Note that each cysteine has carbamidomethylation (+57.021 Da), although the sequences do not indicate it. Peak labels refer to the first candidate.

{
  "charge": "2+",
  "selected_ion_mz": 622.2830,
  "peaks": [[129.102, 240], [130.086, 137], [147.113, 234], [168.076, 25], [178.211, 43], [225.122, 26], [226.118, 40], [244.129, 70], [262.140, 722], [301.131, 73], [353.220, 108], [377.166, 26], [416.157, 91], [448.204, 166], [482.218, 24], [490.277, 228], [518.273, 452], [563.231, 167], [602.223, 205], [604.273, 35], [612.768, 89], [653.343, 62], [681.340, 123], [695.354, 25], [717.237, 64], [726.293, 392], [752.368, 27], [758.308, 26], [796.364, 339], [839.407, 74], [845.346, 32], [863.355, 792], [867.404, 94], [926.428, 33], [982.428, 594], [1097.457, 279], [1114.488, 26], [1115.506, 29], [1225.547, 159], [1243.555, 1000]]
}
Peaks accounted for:
147.113 y1
262.140 y2
377.166 y3
448.204 y4
563.231 y5
726.293 y6
863.355 y7
225.122 b2
518.273 b5
681.340 b6
796.364 b7
867.404 b8
982.428 b9
1097.457 b10
129.102 y1-H2O
130.086 y1-NH3
244.129 y2-H2O
845.346 y7-H2O
1115.506 y10-NH3
490.277 a5
653.343 a6
839.407 a8
1243.555 parent
301.131 internal-HY
416.157 internal-HYD
First choice: [-17.0265]-QLGVHYDADDK, 0.99
Mods: cyclisation to pyroglutamate on the N-terminus
Molecular formula: C54H78N14O20
Calculated monoisotopic mass: 1242.5517 Da
Precursor mass error: -0.2 ppm
Intensity explained: 87%
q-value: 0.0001
From protein: Trans-1,2-dihydrobenzene-1,2-diol dehydrogenase (LOC113502165, A0A7E5WFA4)
Protein positions: 325-335
Protein's organism: Trichoplusia ni
Residues whose order the peaks leave open: Q1-L2, G3-V4

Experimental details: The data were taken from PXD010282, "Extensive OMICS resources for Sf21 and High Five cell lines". Species in the dataset: Spodoptera frugiperda and Trichoplusia ni. Sample conditions: strain: High Five; material: cells; extract: tryptic peptides, high pH reversed-phase prefractionated; method: MaxQuant Andromeda peak list, HCD FTMS. Enzyme used for proteolysis: trypsin. Fragment peaks have been charge-reduced to 1+ wherever their charge could be determined.